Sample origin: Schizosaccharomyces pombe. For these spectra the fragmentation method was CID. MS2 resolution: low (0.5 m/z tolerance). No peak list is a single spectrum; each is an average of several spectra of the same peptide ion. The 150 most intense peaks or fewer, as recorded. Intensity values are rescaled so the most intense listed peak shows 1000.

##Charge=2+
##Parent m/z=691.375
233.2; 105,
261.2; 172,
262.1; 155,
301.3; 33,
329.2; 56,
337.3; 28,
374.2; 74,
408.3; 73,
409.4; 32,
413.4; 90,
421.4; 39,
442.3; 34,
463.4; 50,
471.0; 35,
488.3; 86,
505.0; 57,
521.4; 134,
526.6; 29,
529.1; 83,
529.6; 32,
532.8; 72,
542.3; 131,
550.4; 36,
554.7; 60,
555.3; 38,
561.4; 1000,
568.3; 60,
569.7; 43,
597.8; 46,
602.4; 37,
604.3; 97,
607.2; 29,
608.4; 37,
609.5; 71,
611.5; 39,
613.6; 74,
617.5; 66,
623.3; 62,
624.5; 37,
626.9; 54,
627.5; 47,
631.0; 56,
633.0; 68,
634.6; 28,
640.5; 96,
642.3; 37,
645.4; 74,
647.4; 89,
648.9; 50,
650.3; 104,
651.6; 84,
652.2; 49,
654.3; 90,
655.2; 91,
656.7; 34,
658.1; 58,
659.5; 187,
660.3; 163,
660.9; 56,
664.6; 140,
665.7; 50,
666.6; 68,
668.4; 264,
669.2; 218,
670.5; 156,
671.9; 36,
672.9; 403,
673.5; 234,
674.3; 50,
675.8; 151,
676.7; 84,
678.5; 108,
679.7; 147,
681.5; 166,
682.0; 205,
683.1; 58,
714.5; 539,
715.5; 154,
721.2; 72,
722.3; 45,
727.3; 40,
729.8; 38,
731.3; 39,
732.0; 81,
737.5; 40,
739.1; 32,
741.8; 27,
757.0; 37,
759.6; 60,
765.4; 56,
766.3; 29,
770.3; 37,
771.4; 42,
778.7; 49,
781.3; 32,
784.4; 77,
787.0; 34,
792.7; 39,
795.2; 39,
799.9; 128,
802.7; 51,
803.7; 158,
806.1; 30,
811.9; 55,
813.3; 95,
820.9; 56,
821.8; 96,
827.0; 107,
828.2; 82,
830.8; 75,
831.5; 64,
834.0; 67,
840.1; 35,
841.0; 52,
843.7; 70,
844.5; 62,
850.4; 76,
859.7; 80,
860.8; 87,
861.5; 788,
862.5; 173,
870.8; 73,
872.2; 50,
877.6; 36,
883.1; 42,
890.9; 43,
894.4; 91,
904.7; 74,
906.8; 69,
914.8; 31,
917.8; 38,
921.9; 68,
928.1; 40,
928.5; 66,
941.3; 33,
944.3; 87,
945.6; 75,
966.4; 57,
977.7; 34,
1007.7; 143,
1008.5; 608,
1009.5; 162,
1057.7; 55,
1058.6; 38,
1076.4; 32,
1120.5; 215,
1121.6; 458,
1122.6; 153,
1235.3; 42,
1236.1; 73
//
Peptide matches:
1) FLIM[+15.9949]FPELIDK, probability 99%
Modifications: oxidation on M4 | Chemical formula: C67H104N12O17S | Calculated mass: 1380.7363 Da | Intensity explained: 38% | Cleavages seen: 8 of 10 | Protein's organism: Schizosaccharomyces pombe | Order not shown by the fragments: F1-L2, D10-K11
Ion assignments:
- 233.2: a2
- 261.2: b2
- 374.2: b3
- 488.3: y4
- 521.4: b4
- 561.4: y9++
- 650.3: b5-H2O
- 668.4: b5
- 714.5: y6
- 715.5: y6 isotope
- 765.4: b6
- 766.3: b6 isotope
- 861.5: y7
- 862.5: y7 isotope
- 894.4: b7
- 1007.7: b8
- 1008.5: y8
- 1009.5: y8 isotope
- 1120.5: b9
- 1121.6: y9
- 1122.6: y9 isotope